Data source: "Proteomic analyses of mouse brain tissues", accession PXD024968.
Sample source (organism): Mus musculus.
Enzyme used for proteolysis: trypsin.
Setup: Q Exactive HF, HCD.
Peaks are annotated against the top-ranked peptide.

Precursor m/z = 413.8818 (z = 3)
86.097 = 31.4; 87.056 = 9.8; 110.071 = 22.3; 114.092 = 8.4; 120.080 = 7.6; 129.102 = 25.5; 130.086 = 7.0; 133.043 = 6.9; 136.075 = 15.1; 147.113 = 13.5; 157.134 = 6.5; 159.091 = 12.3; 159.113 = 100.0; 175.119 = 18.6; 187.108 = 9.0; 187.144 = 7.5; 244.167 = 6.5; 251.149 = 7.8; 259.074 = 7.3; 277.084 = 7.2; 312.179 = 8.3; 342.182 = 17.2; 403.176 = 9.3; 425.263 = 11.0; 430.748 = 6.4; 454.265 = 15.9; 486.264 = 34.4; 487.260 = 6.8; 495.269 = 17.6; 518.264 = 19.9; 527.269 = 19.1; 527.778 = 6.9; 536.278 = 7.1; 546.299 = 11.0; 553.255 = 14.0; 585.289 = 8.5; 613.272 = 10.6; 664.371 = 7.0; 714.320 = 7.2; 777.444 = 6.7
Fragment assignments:
imm L/I 86.097
y1-H2O 129.102
y1-NH3 130.086
y1 147.113
a2 159.113
b2 187.108
y8-CH4SO^2 495.269
y4-H2O 518.264
y8^2 527.269
y4 536.278
y5 664.371
Suggested sequence: SVEM(ox)LKEM(ox)IK (confidence 99%)
Modified residues: oxidation on M4 and oxidation on M8; Chemical formula: C52H94N12O18S2; Calculated monoisotopic mass: 1238.6250 Da; Precursor mass error: -1.2 ppm; Intensity explained: 45%; Bonds covered: 4 of 9; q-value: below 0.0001; Taxon: Mus musculus; Observed mass: 1238.624 Da; Order not fixed by the main ion series: S1-V2, E3-L5, E7-I9